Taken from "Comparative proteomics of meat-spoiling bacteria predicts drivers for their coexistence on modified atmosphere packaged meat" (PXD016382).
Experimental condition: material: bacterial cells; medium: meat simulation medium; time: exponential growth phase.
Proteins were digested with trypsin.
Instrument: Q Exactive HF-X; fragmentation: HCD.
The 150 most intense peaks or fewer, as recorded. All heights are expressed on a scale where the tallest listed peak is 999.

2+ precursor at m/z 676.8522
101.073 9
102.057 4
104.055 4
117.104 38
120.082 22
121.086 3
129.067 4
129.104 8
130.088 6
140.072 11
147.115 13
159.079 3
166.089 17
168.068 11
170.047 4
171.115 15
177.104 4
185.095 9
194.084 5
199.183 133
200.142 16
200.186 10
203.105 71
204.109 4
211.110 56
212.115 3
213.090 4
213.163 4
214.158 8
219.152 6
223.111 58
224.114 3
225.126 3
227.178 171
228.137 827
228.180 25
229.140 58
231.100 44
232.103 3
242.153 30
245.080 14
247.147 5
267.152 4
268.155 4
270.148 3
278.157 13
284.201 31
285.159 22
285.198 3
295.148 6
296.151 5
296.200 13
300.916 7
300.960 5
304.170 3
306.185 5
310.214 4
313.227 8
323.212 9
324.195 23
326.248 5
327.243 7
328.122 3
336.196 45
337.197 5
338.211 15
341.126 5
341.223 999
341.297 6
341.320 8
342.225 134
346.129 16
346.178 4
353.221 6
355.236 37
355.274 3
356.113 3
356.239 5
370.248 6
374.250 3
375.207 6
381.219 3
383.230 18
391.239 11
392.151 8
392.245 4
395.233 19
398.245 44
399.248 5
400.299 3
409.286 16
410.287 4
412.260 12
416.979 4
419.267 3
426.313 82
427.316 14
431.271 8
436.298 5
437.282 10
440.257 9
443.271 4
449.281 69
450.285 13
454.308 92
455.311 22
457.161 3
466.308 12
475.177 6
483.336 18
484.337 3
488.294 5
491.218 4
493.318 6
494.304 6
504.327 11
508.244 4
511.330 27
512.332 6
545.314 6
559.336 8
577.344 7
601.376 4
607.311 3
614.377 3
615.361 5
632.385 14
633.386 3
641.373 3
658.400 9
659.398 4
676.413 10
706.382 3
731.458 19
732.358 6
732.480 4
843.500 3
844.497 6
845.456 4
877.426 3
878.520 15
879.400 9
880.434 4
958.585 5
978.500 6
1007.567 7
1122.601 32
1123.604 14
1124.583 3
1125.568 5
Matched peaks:
| m/z | ion |
|---|---|
| 147.115 | y1 |
| 278.157 | y2 |
| 391.239 | y3 |
| 504.327 | y4 |
| 632.385 | y5 |
| 731.458 | y6 |
| 878.520 | y7 |
| 1007.567 | y8 |
| 1122.601 | y9 |
| 231.100 | b2 |
| 346.129 | b3 |
| 475.177 | b4 |
| 129.104 | y1-H2O |
| 130.088 | y1-NH3 |
| 615.361 | y5-NH3 |
| 213.090 | b2-H2O |
| 328.122 | b3-H2O |
| 457.161 | b4-H2O |
| 203.105 | a2 |
| 101.073 | imm(Q) |
| 102.057 | imm(E) |
| 104.055 | imm(M) |
| 120.082 | imm(F) |
| 121.086 | imm(F) isotope |
| 204.109 | a2 isotope |
| 232.103 | b2 isotope |
| 392.245 | y3 isotope |
| 633.386 | y5 isotope |
| 1123.604 | y9 isotope |
Rank 1: TEDEFVQLLMK
Confidence in the match: 0.90
Formula: C60H97N13O20S
Precursor error: +15.1 ppm
Intensity explained: 9%
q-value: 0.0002
From protein: Sugar ABC transporter ATP-binding protein (RAK27_09705, A0AAW9JWE7)
Protein positions: 368-378
Organism: Carnobacterium maltaromaticum
Measured neutral mass: 1351.690 Da
Stretches of unproven order: T1-E2